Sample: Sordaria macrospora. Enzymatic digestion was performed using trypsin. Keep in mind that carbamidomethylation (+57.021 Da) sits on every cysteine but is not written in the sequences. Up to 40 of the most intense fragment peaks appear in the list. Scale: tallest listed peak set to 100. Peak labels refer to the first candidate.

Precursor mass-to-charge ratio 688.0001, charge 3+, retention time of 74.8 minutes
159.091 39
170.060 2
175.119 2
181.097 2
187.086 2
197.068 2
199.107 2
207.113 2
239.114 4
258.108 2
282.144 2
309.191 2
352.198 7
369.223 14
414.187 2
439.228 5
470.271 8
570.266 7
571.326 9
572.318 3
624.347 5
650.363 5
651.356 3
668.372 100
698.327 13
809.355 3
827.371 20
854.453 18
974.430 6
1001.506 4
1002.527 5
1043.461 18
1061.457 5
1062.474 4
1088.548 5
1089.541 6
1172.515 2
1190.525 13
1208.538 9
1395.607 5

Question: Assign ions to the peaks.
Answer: y1 +R (175.12), y3 +PP (369.22), y4 +T (470.27), y6 +PT (668.37), y7 +W (854.45), y8 +F (1001.51), y9 +S (1088.55), b2 +HT (239.11), b4 +SL (439.23), b5 +M (570.27), b6 +Q (698.33), b7 +E (827.37), b7(2+) (414.19), b8 +F (974.43), b9 +S (1061.46), b10 +F (1208.54), y3-NH3 (352.20), y6-H2O (650.36), b7-H2O (809.36), b9-H2O (1043.46), b10-H2O (1190.53), internal PT-H2O (181.10), internal PT (199.11), internal QE (258.11), W immonium (159.09)

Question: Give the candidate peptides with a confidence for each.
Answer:
* HTSLMQEFSFWPTTPPR - 0.99

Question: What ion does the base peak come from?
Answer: What appears at m/z 668.372 is y6, namely the last 6 residues (PTTPPR), charge 1+.

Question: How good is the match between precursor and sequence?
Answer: A theoretical m/z of 687.9999 puts the error at +0.3 ppm.